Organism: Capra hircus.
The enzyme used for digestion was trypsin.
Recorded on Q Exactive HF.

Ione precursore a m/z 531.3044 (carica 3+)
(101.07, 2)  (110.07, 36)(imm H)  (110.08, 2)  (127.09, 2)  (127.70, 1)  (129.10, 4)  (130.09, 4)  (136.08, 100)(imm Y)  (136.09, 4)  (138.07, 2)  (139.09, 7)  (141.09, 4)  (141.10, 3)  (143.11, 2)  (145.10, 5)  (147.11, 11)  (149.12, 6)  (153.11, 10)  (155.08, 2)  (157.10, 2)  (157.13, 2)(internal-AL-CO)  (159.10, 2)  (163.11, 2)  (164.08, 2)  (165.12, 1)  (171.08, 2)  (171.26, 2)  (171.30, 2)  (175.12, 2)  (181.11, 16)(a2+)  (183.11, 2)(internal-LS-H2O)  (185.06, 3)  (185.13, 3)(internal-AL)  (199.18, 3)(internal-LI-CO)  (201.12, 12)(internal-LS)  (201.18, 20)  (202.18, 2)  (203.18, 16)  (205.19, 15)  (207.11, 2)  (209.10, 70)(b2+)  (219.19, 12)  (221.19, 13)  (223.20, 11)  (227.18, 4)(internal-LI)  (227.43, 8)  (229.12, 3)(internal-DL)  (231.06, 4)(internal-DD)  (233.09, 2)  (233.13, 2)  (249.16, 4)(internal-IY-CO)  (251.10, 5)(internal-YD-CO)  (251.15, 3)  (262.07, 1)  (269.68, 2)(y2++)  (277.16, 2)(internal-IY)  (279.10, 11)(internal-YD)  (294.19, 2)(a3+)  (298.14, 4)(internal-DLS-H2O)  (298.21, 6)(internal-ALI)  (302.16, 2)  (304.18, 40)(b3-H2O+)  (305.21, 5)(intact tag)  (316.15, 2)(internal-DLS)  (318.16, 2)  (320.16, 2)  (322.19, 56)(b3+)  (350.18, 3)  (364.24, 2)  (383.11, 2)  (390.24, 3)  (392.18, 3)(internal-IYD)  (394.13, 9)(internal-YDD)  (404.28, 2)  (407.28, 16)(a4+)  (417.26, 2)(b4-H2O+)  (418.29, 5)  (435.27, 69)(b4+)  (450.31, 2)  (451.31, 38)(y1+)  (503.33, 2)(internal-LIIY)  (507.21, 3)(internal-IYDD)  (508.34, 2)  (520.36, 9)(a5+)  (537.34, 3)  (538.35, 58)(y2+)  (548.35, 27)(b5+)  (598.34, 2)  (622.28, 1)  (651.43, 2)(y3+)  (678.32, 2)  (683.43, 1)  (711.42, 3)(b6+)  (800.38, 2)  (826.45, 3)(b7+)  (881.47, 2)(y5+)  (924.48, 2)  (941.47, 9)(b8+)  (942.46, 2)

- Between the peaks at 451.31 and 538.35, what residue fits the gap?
  The residue mass of serine (S) is 87.03, which matches the gap of 87.04.

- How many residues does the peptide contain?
  The peptide has 11 residues.

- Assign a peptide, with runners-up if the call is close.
  HALIIYDDLSK(itraq8) - high

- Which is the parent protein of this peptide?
  ATP synthase subunit alpha (ATP5F1A, A0A452EN82), residues 306 to 316 (other genes whose proteins hold it: 1).

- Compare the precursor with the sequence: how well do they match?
  The theoretical m/z is 531.3047, which gives an error of -0.7 ppm.

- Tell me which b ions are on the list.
  b2, b3, b4, b5, b6, b7 and b8.

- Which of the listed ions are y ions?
  y1, y2, y3 and y5.